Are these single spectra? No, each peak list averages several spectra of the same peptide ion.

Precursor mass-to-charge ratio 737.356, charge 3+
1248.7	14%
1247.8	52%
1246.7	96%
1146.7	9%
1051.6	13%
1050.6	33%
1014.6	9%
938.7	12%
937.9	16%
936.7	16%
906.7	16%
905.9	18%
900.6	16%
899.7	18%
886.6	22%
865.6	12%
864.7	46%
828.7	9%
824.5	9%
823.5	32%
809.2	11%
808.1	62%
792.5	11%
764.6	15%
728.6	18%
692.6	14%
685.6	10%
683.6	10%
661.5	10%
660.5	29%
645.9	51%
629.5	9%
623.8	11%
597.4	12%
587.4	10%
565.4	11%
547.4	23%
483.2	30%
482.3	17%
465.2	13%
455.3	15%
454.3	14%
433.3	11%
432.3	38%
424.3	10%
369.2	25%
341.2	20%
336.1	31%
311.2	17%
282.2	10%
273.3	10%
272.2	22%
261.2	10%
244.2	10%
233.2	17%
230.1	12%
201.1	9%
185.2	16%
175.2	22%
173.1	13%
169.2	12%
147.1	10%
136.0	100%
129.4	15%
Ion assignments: imm Y = 136.0, y11 = 1246.7, y15++ = 808.1, y11 isotope = 1247.8, y16++ = 864.7, y4 = 432.3, y9 = 1050.6, y7 = 823.5, b3 = 336.1, b4 = 483.2, y6 = 660.5, y5 = 547.4, y1 = 175.2, y17++ = 937.9, y8 = 936.7, y14++ = 764.6, y12++ = 692.6, b2 = 173.1, b4-H2O = 465.2, y9 isotope = 1051.6, y11++ = 623.8, y4 isotope = 433.3, y12-H2O++ = 683.6, y6 isotope = 661.5, b13-H2O++ = 685.6, y7 isotope = 824.5
Peptide call: DGYM(ox)ISSGHPVNLYIDSAVR
Match confidence: 99%
Could also be: n/a
Modifications: oxidation on M4 | Elemental formula: C96H148N26O32S | Explained intensity: 57% | Cleavages seen: 14 of 19

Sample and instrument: The sample was sourced from Zea mays. How were the ions fragmented? By HCD. Fragments were measured at unit resolution, so match them within 0.5 m/z.